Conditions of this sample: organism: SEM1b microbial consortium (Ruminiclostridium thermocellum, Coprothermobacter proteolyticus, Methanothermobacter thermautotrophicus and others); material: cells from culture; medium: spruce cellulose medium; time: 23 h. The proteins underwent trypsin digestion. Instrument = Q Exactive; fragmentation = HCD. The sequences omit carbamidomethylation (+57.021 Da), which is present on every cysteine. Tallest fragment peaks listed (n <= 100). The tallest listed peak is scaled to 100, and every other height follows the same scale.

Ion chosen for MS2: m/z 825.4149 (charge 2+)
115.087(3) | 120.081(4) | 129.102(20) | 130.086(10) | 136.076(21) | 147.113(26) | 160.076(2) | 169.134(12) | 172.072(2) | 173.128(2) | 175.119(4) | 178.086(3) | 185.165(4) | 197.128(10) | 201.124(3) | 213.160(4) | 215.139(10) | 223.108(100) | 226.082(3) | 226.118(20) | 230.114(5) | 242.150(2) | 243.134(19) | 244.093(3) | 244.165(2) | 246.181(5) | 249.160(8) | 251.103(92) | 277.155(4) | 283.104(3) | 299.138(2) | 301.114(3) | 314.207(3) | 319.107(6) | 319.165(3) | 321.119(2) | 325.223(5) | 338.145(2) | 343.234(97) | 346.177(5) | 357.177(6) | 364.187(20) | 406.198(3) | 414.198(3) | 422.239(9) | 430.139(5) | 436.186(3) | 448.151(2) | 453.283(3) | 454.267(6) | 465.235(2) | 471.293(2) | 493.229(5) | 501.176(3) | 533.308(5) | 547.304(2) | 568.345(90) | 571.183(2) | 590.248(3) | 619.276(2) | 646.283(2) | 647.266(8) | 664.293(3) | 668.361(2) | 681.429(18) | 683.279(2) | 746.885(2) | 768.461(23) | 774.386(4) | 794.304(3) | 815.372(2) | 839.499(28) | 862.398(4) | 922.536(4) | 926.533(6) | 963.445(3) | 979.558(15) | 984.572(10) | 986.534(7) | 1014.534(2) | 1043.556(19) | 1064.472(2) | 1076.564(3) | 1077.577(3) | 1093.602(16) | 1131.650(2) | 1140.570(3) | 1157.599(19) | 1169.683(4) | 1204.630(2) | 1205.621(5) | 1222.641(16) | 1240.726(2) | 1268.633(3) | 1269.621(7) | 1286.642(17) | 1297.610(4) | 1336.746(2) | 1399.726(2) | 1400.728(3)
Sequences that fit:
1) SYIENGM(+15.99)ASLPQPVK: very high, 99%
PTMs: oxidation on M7
Formula: C72H116N18O24S
Calculated monoisotopic mass: 1648.8131 Da
Mass error: +1.3 ppm
Intensity explained: 87%
Backbone bonds with an ion: 13 of 14
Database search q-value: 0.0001
Protein match: Histidine--tRNA ligase (hisS, A3DF35)
Protein positions: 89-103
Precursor neutral mass: 1648.815 Da
Order not shown by the fragments: S1-Y2
Interpreted peaks:
129.102	y1-18
130.086	y1-17
136.076	Y immonium
147.113	y1
169.134	internal PV-28
172.072	internal NG
173.128	internal SL-28
197.128	internal PV
201.124	internal SL
215.139	internal IE-28
223.108	a2
226.082	internal EN-18
226.118	internal PQ
243.134	internal IE
244.093	internal EN
246.181	y2
249.160	internal YI-28
251.103	b2
277.155	internal YI
283.104	internal ENG-18
301.114	internal ENG
319.107	internal NGM(+15.99)
325.223	y3-18
343.234	y3
346.177	b3-18
357.177	internal IEN
364.187	b3
406.198	internal YIE
414.198	internal IENG
422.239	internal PQPV
448.151	internal ENGM(+15.99)
453.283	y4-18
454.267	y4-17
465.235	a4
471.293	y4
493.229	b4
568.345	y5
590.248	b5-17
646.283	b6-18
647.266	b6-17
664.293	b6
681.429	y6
768.461	y7
794.304	b7-17
839.499	y8
922.536	y9-64
979.558	y10-64
986.534	y9
1043.556	y10
1064.472	b10-18
1093.602	y11-64
1140.570	y11-17
1157.599	y11
1222.641	y12-64
1268.633	y12-18
1269.621	y12-17
1286.642	y12
1399.726	y13
1400.728	y13 M+1